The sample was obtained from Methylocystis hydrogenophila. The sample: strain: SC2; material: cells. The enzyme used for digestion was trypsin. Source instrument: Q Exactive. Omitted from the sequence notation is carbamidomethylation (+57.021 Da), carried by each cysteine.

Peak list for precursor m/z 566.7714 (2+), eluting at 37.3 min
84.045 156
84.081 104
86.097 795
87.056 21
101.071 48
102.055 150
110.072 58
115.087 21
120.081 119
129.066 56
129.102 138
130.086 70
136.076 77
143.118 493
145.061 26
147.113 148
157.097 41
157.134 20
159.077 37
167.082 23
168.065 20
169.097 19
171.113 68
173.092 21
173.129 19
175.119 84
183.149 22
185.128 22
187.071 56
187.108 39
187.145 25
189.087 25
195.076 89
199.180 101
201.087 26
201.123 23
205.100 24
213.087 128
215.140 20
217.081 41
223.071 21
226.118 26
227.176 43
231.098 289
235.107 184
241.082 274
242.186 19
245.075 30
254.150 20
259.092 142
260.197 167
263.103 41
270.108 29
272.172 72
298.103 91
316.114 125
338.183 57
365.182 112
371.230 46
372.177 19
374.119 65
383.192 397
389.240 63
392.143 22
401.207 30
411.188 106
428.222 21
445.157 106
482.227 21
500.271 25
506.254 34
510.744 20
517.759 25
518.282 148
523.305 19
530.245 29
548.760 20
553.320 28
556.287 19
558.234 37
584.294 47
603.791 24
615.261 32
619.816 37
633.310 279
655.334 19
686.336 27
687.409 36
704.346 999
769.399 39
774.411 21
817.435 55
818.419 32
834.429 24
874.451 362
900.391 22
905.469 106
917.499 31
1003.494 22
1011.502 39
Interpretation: EEGIADEEIK [0.50]; EEGIADEELK [0.50]
Observed mass: 1131.528 Da
Annotated peaks (first sequence): {"y6": 704.346, "immonium L/I": 86.097, "internal GI-CO": 143.118, "y8": 874.451, "a2": 231.098, "y5": 633.310, "b2-H2O": 241.082, "y2": 260.197, "immonium E-H2O": 84.045, "a1": 102.055, "y1": 147.113, "y4": 518.282, "b2": 259.092, "y1-H2O": 129.102, "b3": 316.114, "internal ADEE": 445.157, "b4-H2O": 411.188, "immonium K-NH3": 84.081, "b3-H2O": 298.103, "y1-NH3": 130.086, "internal GI": 171.113, "internal DEE": 374.119, "y3": 389.240, "internal EG": 187.071, "y7": 817.435, "y3-H2O": 371.230, "internal DE-CO": 217.081, "internal EG-CO": 159.077, "b6": 615.261, "internal DE": 245.075, "y6-H2O": 686.336, "y4-H2O": 500.271, "internal IA": 185.128, "y9": 1003.494, "b5-H2O": 482.227, "internal IA-CO": 157.134, "y2-H2O": 242.186, "internal EEI": 372.177}